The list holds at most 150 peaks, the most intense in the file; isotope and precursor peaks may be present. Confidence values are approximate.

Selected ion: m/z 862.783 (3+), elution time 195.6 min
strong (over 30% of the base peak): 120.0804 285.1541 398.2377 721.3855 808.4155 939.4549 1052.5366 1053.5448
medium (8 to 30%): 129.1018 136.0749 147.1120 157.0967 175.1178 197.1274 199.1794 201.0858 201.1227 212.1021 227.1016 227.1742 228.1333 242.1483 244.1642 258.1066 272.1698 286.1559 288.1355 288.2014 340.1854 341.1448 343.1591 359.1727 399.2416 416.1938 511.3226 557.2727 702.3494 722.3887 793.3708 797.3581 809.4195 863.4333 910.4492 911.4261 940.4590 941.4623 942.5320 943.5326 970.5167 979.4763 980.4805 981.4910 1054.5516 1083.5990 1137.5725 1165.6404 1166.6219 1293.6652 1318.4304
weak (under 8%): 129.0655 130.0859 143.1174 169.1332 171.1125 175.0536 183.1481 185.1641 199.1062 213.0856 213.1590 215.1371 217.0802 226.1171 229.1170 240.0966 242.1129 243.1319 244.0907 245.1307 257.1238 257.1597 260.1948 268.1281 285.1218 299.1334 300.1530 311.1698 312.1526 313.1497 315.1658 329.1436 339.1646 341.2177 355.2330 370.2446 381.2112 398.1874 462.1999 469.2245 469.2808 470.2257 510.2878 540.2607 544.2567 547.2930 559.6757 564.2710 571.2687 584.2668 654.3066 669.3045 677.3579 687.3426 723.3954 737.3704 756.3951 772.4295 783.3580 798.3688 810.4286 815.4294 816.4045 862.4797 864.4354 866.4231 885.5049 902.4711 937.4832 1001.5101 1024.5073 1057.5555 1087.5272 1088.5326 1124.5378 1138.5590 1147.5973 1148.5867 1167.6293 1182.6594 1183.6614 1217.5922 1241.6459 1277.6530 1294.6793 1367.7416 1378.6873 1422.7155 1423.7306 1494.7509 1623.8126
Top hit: [Carbamyl]-LQLLNPEIEAEQILMSPNSYIK (confident, 99%)
Molecular formula: C115H188N28O37S | Monoisotopic mass: 2585.3411 Da | Protein's organism: Homo sapiens
Marked peaks:
129.1018	a1
130.0859	y1-17
136.0749	imm(Y)
147.1120	y1
157.0967	b1
199.1062	internal PE-28
199.1794	internal LL-28
201.0858	internal EA
212.1021	internal NP
215.1371	internal EI-28
227.1016	internal PE
227.1742	internal LL
228.1333	internal LN
240.0966	internal EQ-18
242.1483	internal QL
243.1319	internal EI
245.1307	internal LM
257.1597	a2
258.1066	internal EQ
260.1948	y2
268.1281	b2-17
285.1541	b2
286.1559	b2 iso1
299.1334	internal SPN
329.1436	internal AEQ
340.1854	internal PEI
341.1448	internal NPE
341.2177	internal LLN
355.2330	internal QLL
370.2446	a3
381.2112	b3-17
398.2377	b3
399.2416	b3 iso1
469.2245	internal PEIE
470.2257	y8^2+
510.2878	y4
511.3226	b4
540.2607	internal PEIEA
669.3045	internal PEIEAE
721.3855	y6
722.3887	y6 iso1
723.3954	y6 iso2
808.4155	y7
809.4195	y7 iso1
810.4286	y7 iso2
939.4549	y8
940.4590	y8 iso1
941.4623	y8 iso2
1052.5366	y9
1053.5448	y9 iso1
1054.5516	y9 iso2
1147.5973	b10-17
1148.5867	y10-17
1165.6404	y10
1293.6652	b11
1294.6793	b11 iso1
1422.7155	y12
1423.7306	y12 iso1

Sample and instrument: Taxon: Homo sapiens. The sample: run type: fraction series; strain: HEK293; material: cells; dose: 1 mg peptide; fraction: 01. Enzyme: trypsin. Fragmentation method: HCD.